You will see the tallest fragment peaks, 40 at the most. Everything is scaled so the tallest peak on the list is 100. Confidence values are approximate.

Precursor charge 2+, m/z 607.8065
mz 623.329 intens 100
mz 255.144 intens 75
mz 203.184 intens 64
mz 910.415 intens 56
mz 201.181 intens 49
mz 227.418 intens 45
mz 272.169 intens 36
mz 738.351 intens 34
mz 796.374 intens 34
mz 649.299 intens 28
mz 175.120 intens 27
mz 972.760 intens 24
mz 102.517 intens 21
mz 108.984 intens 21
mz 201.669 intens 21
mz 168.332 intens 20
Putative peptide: (+304.21)-GDDGFFPR - very high, 99%
PTMs: an iTRAQ 8-plex tag on the N-terminus | Molecular formula: C48[13C]7H79N14[15N]O16 | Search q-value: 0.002
Peak identities:
623.33 → y5
255.14 → y2-NH3
272.17 → y2
738.35 → y6
796.37 → b5
649.30 → b4
175.12 → y1

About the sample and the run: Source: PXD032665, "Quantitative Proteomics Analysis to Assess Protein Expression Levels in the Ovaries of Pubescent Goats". The sample derives from Capra hircus. The proteins underwent trypsin digestion. Spectra were acquired on Q Exactive HF.